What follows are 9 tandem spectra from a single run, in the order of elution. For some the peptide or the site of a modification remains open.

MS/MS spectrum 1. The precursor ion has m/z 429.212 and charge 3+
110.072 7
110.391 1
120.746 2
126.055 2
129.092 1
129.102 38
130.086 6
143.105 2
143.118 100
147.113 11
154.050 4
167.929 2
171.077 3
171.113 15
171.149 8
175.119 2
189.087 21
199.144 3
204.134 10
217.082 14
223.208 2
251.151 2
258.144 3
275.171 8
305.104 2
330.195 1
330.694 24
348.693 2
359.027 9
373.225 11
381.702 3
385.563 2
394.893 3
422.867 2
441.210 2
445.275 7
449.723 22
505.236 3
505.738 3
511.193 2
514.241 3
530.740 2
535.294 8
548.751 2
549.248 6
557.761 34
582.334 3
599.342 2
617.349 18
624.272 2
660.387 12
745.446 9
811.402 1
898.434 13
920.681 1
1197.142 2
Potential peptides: no peptide assigned

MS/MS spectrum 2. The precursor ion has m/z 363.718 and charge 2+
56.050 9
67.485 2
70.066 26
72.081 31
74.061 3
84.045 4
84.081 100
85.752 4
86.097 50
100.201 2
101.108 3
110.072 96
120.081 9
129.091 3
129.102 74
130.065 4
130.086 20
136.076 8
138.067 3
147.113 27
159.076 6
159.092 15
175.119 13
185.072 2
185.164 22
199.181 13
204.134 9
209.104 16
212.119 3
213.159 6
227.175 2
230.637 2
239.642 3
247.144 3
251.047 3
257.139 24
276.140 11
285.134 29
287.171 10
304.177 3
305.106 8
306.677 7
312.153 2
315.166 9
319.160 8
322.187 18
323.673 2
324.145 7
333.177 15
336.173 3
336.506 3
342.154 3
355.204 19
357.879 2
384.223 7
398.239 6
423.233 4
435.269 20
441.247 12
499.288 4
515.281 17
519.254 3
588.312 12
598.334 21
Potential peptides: {"KTPAPGR": "long shot"}
Assignments:
56.050 9 n/a
67.485 2 n/a
70.066 26 immonium P
72.081 31 n/a
74.061 3 immonium T
84.045 4 n/a
84.081 100 immonium K-NH3
85.752 4 n/a
86.097 50 n/a
100.201 2 n/a
101.108 3 a1+
110.072 96 n/a
120.081 9 n/a
129.091 3 n/a
129.102 74 n/a
130.065 4 n/a
130.086 20 n/a
136.076 8 n/a
138.067 3 n/a
147.113 27 n/a
159.076 6 n/a
159.092 15 n/a
175.119 13 y1+
185.072 2 n/a
185.164 22 n/a
199.181 13 n/a
204.134 9 n/a
209.104 16 n/a
212.119 3 n/a
213.159 6 n/a
227.175 2 n/a
230.637 2 n/a
239.642 3 n/a
247.144 3 n/a
251.047 3 n/a
257.139 24 n/a
276.140 11 n/a
285.134 29 n/a
287.171 10 n/a
304.177 3 n/a
305.106 8 n/a
306.677 7 n/a
312.153 2 n/a
315.166 9 n/a
319.160 8 n/a
322.187 18 n/a
323.673 2 n/a
324.145 7 n/a
333.177 15 n/a
336.173 3 n/a
336.506 3 n/a
342.154 3 n/a
355.204 19 parent-NH3++
357.879 2 n/a
384.223 7 n/a
398.239 6 b4+
423.233 4 n/a
435.269 20 n/a
441.247 12 n/a
499.288 4 n/a
515.281 17 n/a
519.254 3 n/a
588.312 12 n/a
598.334 21 y6+

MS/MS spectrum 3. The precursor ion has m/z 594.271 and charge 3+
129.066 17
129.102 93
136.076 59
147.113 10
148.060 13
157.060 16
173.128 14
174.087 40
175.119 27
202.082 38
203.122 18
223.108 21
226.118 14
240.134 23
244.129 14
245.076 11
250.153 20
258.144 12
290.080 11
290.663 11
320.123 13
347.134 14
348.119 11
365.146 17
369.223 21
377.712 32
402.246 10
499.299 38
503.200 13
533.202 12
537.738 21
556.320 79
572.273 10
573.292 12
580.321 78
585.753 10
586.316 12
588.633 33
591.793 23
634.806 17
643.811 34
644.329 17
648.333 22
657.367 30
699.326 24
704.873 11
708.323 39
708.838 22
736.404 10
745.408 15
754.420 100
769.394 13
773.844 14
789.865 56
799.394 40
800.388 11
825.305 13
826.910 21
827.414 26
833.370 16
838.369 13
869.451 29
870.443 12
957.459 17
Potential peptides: no peptide assigned

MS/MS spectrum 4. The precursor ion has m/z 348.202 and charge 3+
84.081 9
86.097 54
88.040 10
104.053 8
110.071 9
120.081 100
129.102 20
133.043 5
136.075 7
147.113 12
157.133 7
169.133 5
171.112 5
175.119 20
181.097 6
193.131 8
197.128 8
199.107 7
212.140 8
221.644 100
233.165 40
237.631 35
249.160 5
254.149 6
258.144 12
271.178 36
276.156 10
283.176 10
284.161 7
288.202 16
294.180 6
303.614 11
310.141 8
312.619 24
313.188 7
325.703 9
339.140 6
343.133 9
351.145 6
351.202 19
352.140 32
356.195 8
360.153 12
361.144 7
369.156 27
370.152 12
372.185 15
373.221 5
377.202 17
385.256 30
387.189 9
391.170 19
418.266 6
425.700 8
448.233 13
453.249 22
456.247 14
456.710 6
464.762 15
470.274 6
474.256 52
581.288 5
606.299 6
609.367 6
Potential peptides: {"FKPPVPTEK": "very likely"}
Assignments:
84.081 9 immonium K-NH3
86.097 54 n/a
88.040 10 n/a
104.053 8 n/a
110.071 9 n/a
120.081 100 immonium F
129.102 20 y1-H2O+
133.043 5 n/a
136.075 7 n/a
147.113 12 y1+
157.133 7 n/a
169.133 5 n/a
171.112 5 n/a
175.119 20 n/a
181.097 6 n/a
193.131 8 n/a
197.128 8 n/a
199.107 7 n/a
212.140 8 n/a
221.644 100 n/a
233.165 40 n/a
237.631 35 y4++
249.160 5 n/a
254.149 6 n/a
258.144 12 y2-H2O+
271.178 36 n/a
276.156 10 y2+
283.176 10 n/a
284.161 7 n/a
288.202 16 n/a
294.180 6 int PPV
303.614 11 n/a
310.141 8 n/a
312.619 24 n/a
313.188 7 n/a
325.703 9 n/a
339.140 6 n/a
343.133 9 n/a
351.145 6 n/a
351.202 19 n/a
352.140 32 n/a
356.195 8 b3-NH3+
360.153 12 n/a
361.144 7 n/a
369.156 27 n/a
370.152 12 n/a
372.185 15 n/a
373.221 5 b3+
377.202 17 y3+
385.256 30 n/a
387.189 9 n/a
391.170 19 n/a
418.266 6 n/a
425.700 8 n/a
448.233 13 n/a
453.249 22 b4-NH3+
456.247 14 y4-H2O+
456.710 6 n/a
464.762 15 n/a
470.274 6 b4+
474.256 52 y4+
581.288 5 n/a
606.299 6 n/a
609.367 6 n/a

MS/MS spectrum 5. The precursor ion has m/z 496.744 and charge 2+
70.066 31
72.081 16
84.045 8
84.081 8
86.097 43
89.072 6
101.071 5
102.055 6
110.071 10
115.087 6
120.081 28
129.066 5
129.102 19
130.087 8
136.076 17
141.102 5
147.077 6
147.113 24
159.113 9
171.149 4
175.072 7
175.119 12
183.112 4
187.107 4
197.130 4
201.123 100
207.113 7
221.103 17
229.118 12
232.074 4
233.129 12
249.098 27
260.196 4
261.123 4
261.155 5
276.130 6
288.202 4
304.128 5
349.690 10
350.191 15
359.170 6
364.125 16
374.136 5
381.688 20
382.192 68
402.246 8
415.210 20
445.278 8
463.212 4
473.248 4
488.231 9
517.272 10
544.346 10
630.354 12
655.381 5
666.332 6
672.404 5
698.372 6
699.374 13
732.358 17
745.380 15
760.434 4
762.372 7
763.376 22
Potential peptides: {"YPPDMLEK": "toss-up"}
Assignments:
70.066 31 immonium P
72.081 16 n/a
84.045 8 immonium E-H2O
84.081 8 immonium K-NH3
86.097 43 immonium L/I
89.072 6 n/a
101.071 5 n/a
102.055 6 immonium E
110.071 10 n/a
115.087 6 n/a
120.081 28 n/a
129.066 5 n/a
129.102 19 y1-H2O+
130.087 8 y1-NH3+
136.076 17 immonium Y
141.102 5 n/a
147.077 6 n/a
147.113 24 y1+
159.113 9 n/a
171.149 4 n/a
175.072 7 n/a
175.119 12 n/a
183.112 4 n/a
187.107 4 n/a
197.130 4 n/a
201.123 100 n/a
207.113 7 n/a
221.103 17 n/a
229.118 12 n/a
232.074 4 n/a
233.129 12 a2+
249.098 27 n/a
260.196 4 n/a
261.123 4 b2+
261.155 5 n/a
276.130 6 n/a
288.202 4 n/a
304.128 5 n/a
349.690 10 n/a
350.191 15 n/a
359.170 6 n/a
364.125 16 n/a
374.136 5 n/a
381.688 20 n/a
382.192 68 n/a
402.246 8 n/a
415.210 20 y7++
445.278 8 n/a
463.212 4 n/a
473.248 4 n/a
488.231 9 parent-NH3++
517.272 10 n/a
544.346 10 n/a
630.354 12 n/a
655.381 5 n/a
666.332 6 n/a
672.404 5 n/a
698.372 6 n/a
699.374 13 n/a
732.358 17 y6+
745.380 15 n/a
760.434 4 n/a
762.372 7 n/a
763.376 22 n/a

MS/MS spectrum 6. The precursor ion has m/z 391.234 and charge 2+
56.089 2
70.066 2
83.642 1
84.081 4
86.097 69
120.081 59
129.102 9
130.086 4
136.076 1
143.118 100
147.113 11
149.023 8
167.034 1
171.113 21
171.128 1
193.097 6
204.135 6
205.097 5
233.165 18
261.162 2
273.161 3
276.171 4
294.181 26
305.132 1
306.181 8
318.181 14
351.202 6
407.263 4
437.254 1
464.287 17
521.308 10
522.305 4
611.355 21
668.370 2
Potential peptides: {"GLFGIFK": "toss-up", "GIFGIFK": "toss-up"}
Assignments under the best match:
56.089 2 n/a
70.066 2 n/a
83.642 1 n/a
84.081 4 immonium K-NH3
86.097 69 immonium L/I
120.081 59 immonium F
129.102 9 y1-H2O+
130.086 4 y1-NH3+
136.076 1 n/a
143.118 100 a2+
147.113 11 y1+
149.023 8 n/a
167.034 1 n/a
171.113 21 b2+
171.128 1 n/a
193.097 6 n/a
204.135 6 n/a
205.097 5 int FG
233.165 18 int LF-CO
261.162 2 int LF
273.161 3 n/a
276.171 4 y2-H2O+
294.181 26 y2+
305.132 1 n/a
306.181 8 y5++
318.181 14 b3+
351.202 6 n/a
407.263 4 y3+
437.254 1 n/a
464.287 17 y4+
521.308 10 n/a
522.305 4 n/a
611.355 21 y5+
668.370 2 n/a

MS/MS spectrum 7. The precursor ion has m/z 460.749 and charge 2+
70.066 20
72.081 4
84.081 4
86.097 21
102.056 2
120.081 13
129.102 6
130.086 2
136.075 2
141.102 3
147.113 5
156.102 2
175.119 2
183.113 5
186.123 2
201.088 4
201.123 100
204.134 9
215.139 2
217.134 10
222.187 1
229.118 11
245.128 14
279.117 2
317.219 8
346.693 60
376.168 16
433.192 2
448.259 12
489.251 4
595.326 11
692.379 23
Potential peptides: {"DLPFMIGK": "very likely", "DLPFMLGK": "long shot"}
Assignments under the best match:
70.066 20 immonium P
72.081 4 n/a
84.081 4 immonium K-NH3
86.097 21 immonium L/I
102.056 2 n/a
120.081 13 immonium F
129.102 6 y1-H2O+
130.086 2 y1-NH3+
136.075 2 n/a
141.102 3 n/a
147.113 5 y1+
156.102 2 n/a
175.119 2 n/a
183.113 5 n/a
186.123 2 y2-H2O+
201.088 4 n/a
201.123 100 a2+
204.134 9 y2+
215.139 2 n/a
217.134 10 int PF-CO
222.187 1 n/a
229.118 11 b2+
245.128 14 int PF
279.117 2 int FM
317.219 8 y3+
346.693 60 y6++
376.168 16 int PFM
433.192 2 n/a
448.259 12 y4+
489.251 4 int LPFM
595.326 11 y5+
692.379 23 y6+

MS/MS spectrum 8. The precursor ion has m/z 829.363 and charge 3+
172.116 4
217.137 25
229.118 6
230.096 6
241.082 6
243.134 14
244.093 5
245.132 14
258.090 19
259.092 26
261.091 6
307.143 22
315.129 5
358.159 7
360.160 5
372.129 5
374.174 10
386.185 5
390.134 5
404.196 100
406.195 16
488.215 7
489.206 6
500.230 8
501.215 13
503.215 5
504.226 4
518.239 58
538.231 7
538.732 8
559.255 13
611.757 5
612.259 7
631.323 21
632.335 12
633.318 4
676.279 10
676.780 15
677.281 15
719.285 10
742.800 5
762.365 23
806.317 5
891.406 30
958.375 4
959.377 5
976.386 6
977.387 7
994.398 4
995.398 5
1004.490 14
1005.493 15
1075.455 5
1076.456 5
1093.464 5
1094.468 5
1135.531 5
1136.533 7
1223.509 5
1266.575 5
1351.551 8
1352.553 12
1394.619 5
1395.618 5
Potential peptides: no confident match

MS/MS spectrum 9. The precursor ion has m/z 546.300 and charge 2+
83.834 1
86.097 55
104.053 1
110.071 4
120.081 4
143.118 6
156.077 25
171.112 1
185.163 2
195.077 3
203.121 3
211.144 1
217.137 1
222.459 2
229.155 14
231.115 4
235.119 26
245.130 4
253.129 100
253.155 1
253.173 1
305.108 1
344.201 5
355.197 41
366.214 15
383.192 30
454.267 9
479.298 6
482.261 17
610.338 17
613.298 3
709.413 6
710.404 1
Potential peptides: no confident match

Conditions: Sample species: Psylliodes chrysocephalus. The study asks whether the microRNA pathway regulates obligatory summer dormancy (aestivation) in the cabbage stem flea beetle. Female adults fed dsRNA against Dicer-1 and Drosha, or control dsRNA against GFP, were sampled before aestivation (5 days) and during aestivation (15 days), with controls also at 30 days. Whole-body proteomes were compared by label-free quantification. Recorded for this sample: material: whole body, adult females (pool of 4). Digestion was done with trypsin. The mass spectrometer used was Q Exactive, with HCD as the fragmentation method.